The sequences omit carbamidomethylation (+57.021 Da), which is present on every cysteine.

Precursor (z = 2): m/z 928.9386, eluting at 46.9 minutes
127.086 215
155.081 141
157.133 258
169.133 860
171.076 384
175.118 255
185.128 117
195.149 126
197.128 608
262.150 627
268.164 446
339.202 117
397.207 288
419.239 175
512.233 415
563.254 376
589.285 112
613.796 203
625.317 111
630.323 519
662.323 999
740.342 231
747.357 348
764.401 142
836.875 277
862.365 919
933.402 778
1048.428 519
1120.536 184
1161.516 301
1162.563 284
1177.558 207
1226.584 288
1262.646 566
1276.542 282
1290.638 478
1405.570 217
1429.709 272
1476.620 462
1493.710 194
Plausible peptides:
1) AIPVAQ[+0.9840]DLN[+0.9840]APSDWDSR [high]
Modified residues: deamidation on Q6 and deamidation on N9
Molecular formula: C80H121N21O30
Calculated monoisotopic mass: 1855.8588 Da
From protein: Osteopontin (SPP1, P10451)
Position in protein: 204-220
Organism: Homo sapiens
Measured neutral mass: 1855.863 Da
Order not shown by the fragments: A1-I2, P3-V4, P11-D13, W14-D15
Labelled peaks:
y7+	862.37
y8+	933.40
y2+	262.15
y9+	1048.43
y13+	1476.62
int(PVA)	268.16
int(PVAQ[+0.9840]D)	512.23
y4+	563.25
y10+	1161.52
int(PVAQ[+0.9840])	397.21
b12-NH3+	1162.56
y11+	1276.54
y15++	836.88
a2+	157.13
y1+	175.12
y12+	1405.57
b2+	185.13
int(PVAQ[+0.9840]DL)	625.32

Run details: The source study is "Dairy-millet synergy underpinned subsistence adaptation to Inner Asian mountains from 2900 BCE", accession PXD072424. In terms of species, the sample is from Homo sapiens. The proteins were cleaved with trypsin. Spectra were acquired on Q Exactive HF.